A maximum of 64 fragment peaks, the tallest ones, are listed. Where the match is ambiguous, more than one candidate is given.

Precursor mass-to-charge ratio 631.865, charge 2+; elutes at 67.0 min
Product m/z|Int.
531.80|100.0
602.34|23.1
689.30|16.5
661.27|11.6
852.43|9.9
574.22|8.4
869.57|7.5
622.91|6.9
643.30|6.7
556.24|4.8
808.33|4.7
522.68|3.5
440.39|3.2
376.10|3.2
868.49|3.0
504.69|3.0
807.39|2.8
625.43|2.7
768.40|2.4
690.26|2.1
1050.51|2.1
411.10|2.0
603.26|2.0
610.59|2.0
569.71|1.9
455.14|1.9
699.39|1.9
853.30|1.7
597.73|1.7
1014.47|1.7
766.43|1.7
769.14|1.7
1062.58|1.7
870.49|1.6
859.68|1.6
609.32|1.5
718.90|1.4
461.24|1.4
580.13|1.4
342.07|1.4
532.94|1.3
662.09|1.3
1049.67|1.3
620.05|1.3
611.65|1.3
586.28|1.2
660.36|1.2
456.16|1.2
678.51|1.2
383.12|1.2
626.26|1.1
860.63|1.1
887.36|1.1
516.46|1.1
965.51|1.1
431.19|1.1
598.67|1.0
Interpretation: SLPIYSPEK[TMT6plex]
Confidence: 99%
Modifications: a TMT 6/10/11-plex tag on K9 | Chemical formula: C56[13C]4H96N11[15N]O17 | Theoretical neutral mass: 1261.7121 Da | From protein: Unconventional myosin-Ib (MYO1B, O43795) | Protein's organism: Homo sapiens | Observed mass: 1261.715 Da
Fragment assignments: y1 at 376.10, b4 at 411.10, y7-H2O++ at 522.68, y7++ at 531.80, b5-H2O at 556.24, b5 at 574.22, y3 at 602.34, y3 M+1 at 603.26, p-H2O++ at 622.91, b6-H2O at 643.30, b6 at 661.27, b6 M+1 at 662.09, y4 at 689.30, y4 M+1 at 690.26, y5 at 852.43, y5 M+1 at 853.30

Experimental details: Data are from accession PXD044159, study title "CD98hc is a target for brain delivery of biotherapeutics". The biological material was derived from Homo sapiens. The digestion used trypsin. Peptides were fragmented with CID and the spectra were recorded on Orbitrap Fusion. The fragment scans are low resolution (about ±0.5 m/z).